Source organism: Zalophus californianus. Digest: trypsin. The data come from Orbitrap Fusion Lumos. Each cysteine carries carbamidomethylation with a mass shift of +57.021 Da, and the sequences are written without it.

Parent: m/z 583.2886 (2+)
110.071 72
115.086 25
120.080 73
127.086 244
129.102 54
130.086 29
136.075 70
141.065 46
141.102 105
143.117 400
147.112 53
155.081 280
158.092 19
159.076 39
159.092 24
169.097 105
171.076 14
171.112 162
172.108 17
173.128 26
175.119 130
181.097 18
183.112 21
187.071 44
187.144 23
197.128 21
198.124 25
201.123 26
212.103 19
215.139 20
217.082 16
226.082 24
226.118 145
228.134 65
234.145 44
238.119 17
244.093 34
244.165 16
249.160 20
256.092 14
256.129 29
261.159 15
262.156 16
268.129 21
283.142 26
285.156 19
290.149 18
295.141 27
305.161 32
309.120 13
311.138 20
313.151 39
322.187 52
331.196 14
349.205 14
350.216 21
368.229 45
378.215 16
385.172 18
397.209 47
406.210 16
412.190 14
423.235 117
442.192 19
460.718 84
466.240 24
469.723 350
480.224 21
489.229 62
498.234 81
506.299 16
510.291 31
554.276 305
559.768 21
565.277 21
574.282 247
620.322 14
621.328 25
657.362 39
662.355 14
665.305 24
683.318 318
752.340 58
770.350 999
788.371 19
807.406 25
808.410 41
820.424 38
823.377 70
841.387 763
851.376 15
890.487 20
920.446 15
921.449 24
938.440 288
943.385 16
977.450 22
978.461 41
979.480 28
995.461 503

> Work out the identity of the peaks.
y1 +R 175.119, y2 +F 322.187, y3 +T 423.235, y4 +M 554.276, y5 +E 683.318, y6 +S 770.350, y7 +A 841.387, y8 +P 938.440, y8^2 469.723, y9 +G 995.461, y9^2 498.234, b2 +GL 171.112, b3 +G 228.134, y1-17 158.092, y2-17 305.161, y3-17 406.210, y5-18 665.305, y6-18 752.340, y7-18 823.377, y7-18^2 412.190, y8-18^2 460.718, y9-18 977.450, y9-18^2 489.229, b5-18 378.215, a2 143.117, prec-18^2 574.282, GP-28 internal 127.086, AS-18 internal 141.065, PA-28 internal 141.102, GP internal 155.081, AS internal 159.076, PA internal 169.097, SE internal 217.082, GPA internal 226.118, PAS-18 internal 238.119, PAS internal 256.129, GPAS internal 313.151, PASE internal 385.172, immonium F 120.080

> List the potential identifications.
GLGPASEMTFR
Conf.: near certain, 99%

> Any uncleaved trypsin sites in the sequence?
Missed cleavages: none.

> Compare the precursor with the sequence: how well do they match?
From the calculated m/z, 583.2871, an error of +2.5 ppm follows.

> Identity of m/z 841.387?
The ion y7 gives the peak at m/z 841.387; it corresponds to the last 7 residues (ASEMTFR), charge 1+.

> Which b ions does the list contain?
b2 and b3.